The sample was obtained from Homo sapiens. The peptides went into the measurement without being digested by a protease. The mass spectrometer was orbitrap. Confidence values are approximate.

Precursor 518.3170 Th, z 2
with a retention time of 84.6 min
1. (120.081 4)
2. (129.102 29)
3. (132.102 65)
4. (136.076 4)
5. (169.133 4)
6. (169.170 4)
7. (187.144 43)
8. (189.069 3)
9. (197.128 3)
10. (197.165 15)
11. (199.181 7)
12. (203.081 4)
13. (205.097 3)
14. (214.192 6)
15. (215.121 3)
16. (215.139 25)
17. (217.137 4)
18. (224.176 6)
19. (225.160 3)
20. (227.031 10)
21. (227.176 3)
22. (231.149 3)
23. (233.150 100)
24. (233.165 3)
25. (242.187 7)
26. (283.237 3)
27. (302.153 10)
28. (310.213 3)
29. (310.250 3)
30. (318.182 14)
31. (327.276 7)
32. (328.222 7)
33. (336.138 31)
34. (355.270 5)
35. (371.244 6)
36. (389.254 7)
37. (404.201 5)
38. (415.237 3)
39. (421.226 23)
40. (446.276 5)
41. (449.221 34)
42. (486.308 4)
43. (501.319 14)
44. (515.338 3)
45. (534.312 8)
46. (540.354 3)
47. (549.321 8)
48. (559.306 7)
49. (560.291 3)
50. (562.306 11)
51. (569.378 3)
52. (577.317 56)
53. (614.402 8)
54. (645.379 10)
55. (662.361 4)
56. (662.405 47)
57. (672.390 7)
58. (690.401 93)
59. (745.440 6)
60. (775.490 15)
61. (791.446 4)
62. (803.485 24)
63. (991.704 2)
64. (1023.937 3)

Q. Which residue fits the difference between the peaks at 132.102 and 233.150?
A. The separation is 101.048, consistent with threonine (T) at residue mass 101.048.

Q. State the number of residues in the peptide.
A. Length: 9 residues.

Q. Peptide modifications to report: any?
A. No modification to report.

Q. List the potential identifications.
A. KLFGMIITI
Probability: 0.99
Other contenders: none in contention

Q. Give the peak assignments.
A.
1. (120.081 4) [immonium F]
2. (129.102 29) [?]
3. (132.102 65) [y(1)+]
4. (136.076 4) [?]
5. (169.133 4) [?]
6. (169.170 4) [?]
7. (187.144 43) [?]
8. (189.069 3) [internal-GM]
9. (197.128 3) [?]
10. (197.165 15) [?]
11. (199.181 7) [internal-II-CO]
12. (203.081 4) [?]
13. (205.097 3) [internal-FG]
14. (214.192 6) [a(2)+]
15. (215.121 3) [?]
16. (215.139 25) [y(2)-H2O+]
17. (217.137 4) [?]
18. (224.176 6) [b(2)-H2O+]
19. (225.160 3) [b(2)-NH3+]
20. (227.031 10) [?]
21. (227.176 3) [internal-II]
22. (231.149 3) [?]
23. (233.150 100) [y(2)+]
24. (233.165 3) [?]
25. (242.187 7) [b(2)+]
26. (283.237 3) [?]
27. (302.153 10) [internal-GMI]
28. (310.213 3) [?]
29. (310.250 3) [?]
30. (318.182 14) [internal-LFG]
31. (327.276 7) [?]
32. (328.222 7) [y(3)-H2O+]
33. (336.138 31) [internal-FGM]
34. (355.270 5) [?]
35. (371.244 6) [b(3)-H2O+]
36. (389.254 7) [b(3)+]
37. (404.201 5) [?]
38. (415.237 3) [internal-GMII]
39. (421.226 23) [?]
40. (446.276 5) [b(4)+]
41. (449.221 34) [internal-LFGM]
42. (486.308 4) [?]
43. (501.319 14) [?]
44. (515.338 3) [?]
45. (534.312 8) [?]
46. (540.354 3) [?]
47. (549.321 8) [a(5)+]
48. (559.306 7) [b(5)-H2O+]
49. (560.291 3) [b(5)-NH3+]
50. (562.306 11) [?]
51. (569.378 3) [?]
52. (577.317 56) [b(5)+]
53. (614.402 8) [?]
54. (645.379 10) [?]
55. (662.361 4) [?]
56. (662.405 47) [a(6)+]
57. (672.390 7) [b(6)-H2O+]
58. (690.401 93) [b(6)+]
59. (745.440 6) [?]
60. (775.490 15) [a(7)+]
61. (791.446 4) [?]
62. (803.485 24) [b(7)+]
63. (991.704 2) [?]
64. (1023.937 3) [?]

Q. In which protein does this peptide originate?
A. Protein transport protein Sec61 subunit alpha isoform 2 (SEC61A2, Q9H9S3), residues 117 to 125 (shared; other genes: 1).

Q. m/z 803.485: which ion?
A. The peak at m/z 803.485 is the ion b(7)+, which here means the first 7 residues (KLFGMII), charge 1+.

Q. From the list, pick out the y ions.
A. y1 and y2.